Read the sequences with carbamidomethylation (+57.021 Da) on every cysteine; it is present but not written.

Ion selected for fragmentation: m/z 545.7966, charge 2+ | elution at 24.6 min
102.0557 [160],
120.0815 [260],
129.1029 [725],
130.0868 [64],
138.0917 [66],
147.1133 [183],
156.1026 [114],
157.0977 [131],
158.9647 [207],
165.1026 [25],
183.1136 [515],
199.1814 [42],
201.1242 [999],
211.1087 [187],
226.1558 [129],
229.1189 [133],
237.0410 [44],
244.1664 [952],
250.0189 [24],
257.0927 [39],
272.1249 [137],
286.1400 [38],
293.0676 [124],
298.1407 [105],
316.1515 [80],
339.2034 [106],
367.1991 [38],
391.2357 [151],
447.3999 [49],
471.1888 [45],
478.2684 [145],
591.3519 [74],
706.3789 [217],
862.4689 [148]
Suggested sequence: EVGVDISFPK
Certainty: 0.99
Elemental formula: C50H79N11O16
Precursor error: +7.3 ppm
Matched intensity: 78%
Bonds covered: 8 of 9
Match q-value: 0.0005
Observed mass: 1089.579 Da
Order taken from the database: E1-V2
Annotated peaks:
a(1)	102.0557
imm. F	120.0815
y(1)-H2O	129.1029
y(1)-NH3	130.0868
y(1)	147.1133
VG internal	157.0977
a(2)	201.1242
b(2)-H2O	211.1087
y(2)-H2O	226.1558
b(2)	229.1189
y(2)	244.1664
GVD internal	272.1249
b(3)	286.1400
DIS-H2O internal	298.1407
DIS internal	316.1515
b(4)-H2O	367.1991
y(3)	391.2357
y(4)	478.2684
y(5)	591.3519
y(6)	706.3789
y(8)	862.4689

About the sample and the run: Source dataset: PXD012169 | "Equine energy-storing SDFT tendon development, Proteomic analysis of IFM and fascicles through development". This sample is of Equus caballus origin. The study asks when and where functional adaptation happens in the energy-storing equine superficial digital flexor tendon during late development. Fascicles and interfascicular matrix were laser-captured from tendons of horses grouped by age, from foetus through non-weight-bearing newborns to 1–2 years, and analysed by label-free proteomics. Sample conditions: material: superficial digital flexor tendon interfascicular matrix. Protease used: trypsin. Recorded on Q Exactive.